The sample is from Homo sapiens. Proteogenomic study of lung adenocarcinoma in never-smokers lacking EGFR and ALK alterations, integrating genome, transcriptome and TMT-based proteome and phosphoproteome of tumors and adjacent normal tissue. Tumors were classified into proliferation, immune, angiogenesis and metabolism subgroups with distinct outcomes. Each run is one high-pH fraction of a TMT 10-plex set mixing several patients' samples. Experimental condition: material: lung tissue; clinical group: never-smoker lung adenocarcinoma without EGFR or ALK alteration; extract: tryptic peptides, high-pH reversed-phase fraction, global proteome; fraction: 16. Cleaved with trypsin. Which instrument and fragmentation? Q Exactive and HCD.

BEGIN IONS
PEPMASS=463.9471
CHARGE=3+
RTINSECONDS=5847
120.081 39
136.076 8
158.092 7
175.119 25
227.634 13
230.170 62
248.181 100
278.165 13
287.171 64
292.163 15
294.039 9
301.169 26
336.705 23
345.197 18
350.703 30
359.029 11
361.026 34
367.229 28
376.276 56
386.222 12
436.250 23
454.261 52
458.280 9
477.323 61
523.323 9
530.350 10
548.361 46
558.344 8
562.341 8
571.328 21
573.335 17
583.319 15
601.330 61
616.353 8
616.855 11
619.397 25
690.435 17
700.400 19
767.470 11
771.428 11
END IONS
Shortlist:
  (tmt)-HSFVAAATK(tmt) - confident, 99%
Mods: a TMT 6/10/11-plex tag on the N-terminus and a TMT 6/10/11-plex tag on K9; Monoisotopic mass: 1388.8182 Da; Precursor error: +0.9 ppm; Bonds covered: 8 of 8; From protein: Plectin (PLEC, Q15149); Position in protein: 756-764; Species: Homo sapiens; Observed mass: 1388.819 Da; Specificity: one end was not made by the enzyme; Stretches of unproven order: none
Fragment assignments: 120.081 = immonium F, 227.634 = b_2^2, 230.170 = intact tag, 292.163 = b_3-H2O^2, 301.169 = b_3^2, 350.703 = b_4^2, 367.229 = b_1, 376.276 = y_1, 386.222 = b_5^2, 436.250 = b_2-H2O, 454.261 = b_2, 477.323 = y_2, 530.350 = y_3-H2O, 548.361 = y_3, 573.335 = a_3, 583.319 = b_3-H2O, 601.330 = b_3, 619.397 = y_4, 690.435 = y_5, 700.400 = b_4, 771.428 = b_5